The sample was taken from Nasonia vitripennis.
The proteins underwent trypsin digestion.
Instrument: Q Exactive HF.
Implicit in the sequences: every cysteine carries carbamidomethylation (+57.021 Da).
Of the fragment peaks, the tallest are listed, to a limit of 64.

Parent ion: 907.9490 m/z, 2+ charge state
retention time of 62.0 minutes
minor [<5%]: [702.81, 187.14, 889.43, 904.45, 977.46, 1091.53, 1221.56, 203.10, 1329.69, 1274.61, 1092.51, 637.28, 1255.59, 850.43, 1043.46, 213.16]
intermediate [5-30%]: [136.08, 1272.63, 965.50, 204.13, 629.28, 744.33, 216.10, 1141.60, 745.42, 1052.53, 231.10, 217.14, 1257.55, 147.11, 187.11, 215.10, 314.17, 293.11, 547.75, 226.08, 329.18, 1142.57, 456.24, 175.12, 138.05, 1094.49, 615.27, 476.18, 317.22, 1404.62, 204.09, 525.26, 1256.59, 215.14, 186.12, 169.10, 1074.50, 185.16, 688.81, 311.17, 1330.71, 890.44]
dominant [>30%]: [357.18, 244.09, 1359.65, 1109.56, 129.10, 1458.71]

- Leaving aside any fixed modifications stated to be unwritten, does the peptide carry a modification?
  No, none to report.

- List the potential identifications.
  NEIVSYGSGYGGNSLLGK [99%]

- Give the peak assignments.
  129.10 is y1-H2O; 136.08 is immonium Y; 147.11 is y1; 185.16 is int(IV-CO); 186.12 is y2-H2O; 187.11 is y2-NH3; 204.13 is y2; 213.16 is int(IV); 216.10 is a2; 226.08 is b2-H2O; 244.09 is b2; 317.22 is y3; 329.18 is a3; 357.18 is b3; 456.24 is b4; 525.26 is b5-H2O; 745.42 is y8; 965.50 is y10; 1052.53 is y11; 1109.56 is y12; 1255.59 is y13-NH3; 1272.63 is y13; 1359.65 is y14; 1458.71 is y15

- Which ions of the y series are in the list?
  y1, y2, y3, y8, y10, y11, y12, y13, y14 and y15.

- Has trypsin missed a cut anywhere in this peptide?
  Missed sites: 0.

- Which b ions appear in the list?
  b2, b3 and b4.